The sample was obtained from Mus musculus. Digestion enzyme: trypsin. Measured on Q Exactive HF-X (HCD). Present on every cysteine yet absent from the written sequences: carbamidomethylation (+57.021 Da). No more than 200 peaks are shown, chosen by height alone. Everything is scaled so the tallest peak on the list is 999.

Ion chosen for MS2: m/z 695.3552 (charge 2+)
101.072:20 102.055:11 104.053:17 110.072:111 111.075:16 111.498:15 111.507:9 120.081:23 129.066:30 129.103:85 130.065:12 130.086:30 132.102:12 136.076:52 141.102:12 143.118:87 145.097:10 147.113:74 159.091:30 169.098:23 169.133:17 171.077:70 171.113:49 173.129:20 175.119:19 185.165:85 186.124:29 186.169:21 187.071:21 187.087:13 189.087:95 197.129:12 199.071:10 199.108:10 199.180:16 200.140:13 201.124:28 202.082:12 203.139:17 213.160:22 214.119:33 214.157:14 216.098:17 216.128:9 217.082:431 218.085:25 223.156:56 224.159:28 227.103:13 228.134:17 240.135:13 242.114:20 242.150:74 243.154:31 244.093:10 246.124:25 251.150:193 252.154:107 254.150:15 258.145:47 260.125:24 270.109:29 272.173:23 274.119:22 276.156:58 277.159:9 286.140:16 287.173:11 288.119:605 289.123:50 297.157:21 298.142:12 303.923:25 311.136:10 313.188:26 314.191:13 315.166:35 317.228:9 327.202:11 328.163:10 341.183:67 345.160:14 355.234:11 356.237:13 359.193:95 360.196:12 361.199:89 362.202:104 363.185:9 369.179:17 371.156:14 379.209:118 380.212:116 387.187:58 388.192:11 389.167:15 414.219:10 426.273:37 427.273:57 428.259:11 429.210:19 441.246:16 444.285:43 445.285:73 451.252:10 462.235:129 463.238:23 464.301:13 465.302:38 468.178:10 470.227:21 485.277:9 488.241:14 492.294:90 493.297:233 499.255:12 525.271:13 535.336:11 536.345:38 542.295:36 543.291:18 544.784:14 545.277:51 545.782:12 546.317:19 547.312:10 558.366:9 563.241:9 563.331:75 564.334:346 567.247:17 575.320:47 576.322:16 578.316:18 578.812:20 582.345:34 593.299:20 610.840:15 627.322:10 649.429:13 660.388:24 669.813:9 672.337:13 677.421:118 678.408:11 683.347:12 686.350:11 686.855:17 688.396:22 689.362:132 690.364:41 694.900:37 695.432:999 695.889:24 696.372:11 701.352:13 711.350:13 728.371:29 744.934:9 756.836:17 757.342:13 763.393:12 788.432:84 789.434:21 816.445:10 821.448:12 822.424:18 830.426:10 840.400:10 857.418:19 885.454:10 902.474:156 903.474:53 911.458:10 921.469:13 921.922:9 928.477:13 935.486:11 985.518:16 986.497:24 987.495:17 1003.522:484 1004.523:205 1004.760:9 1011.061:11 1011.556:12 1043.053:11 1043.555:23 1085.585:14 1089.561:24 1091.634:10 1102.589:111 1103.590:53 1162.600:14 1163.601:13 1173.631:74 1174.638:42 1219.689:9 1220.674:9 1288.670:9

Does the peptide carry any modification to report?
No reportable modification.

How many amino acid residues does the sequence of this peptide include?
The peptide has 12 residues.

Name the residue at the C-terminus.
K (lysine).

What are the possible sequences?
TDAVTNVNLWEK, 0.99

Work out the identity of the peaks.
102.055 (Imm-E), 129.103 (y1-18), 130.086 (y1-17), 143.118 (internal-AV-28), 147.113 (y1), 159.091 (Imm-W), 171.113 (internal-AV), 173.129 (internal-VT-28), 186.124 (internal-NV-28), 187.071 (internal-DA), 189.087 (a2), 199.071 (b2-18), 200.140 (internal-NL-28), 201.124 (internal-VT), 214.119 (internal-NV), 216.098 (internal-TN), 217.082 (b2), 218.085 (b2 isotope), 228.134 (internal-NL), 258.145 (y2-18), 260.125 (a3), 270.109 (b3-18), 276.156 (y2), 277.159 (y2 isotope), 286.140 (internal-DAV), 288.119 (b3), 289.123 (b3 isotope), 297.157 (internal-VTN-18), 315.166 (internal-VTN), 327.202 (internal-VNL), 328.163 (internal-NVN), 359.193 (a4), 360.196 (a4 isotope), 369.179 (b4-18), 387.187 (b4), 388.192 (b4 isotope), 429.210 (internal-LWE), 441.246 (internal-NVNL), 462.235 (y3), 463.238 (y3 isotope), 470.227 (b5-18), 488.241 (b5), 543.291 (y9-17^2), 575.320 (y4), 576.322 (y4 isotope), 578.316 (y10-18^2), 578.812 (y10-18^2 isotope), 672.337 (y5-17), 686.350 (parent-18^2), 686.855 (parent-18^2 isotope), 689.362 (y5), 690.364 (y5 isotope), 701.352 (b7), 788.432 (y6), 789.434 (y6 isotope), 885.454 (y7-17), 902.474 (y7), 903.474 (y7 isotope), 928.477 (b9), 985.518 (y8-18), 986.497 (y8-17), 987.495 (y8-17 isotope), 1003.522 (y8), 1004.523 (y8 isotope), 1102.589 (y9), 1103.590 (y9 isotope), 1173.631 (y10), 1174.638 (y10 isotope)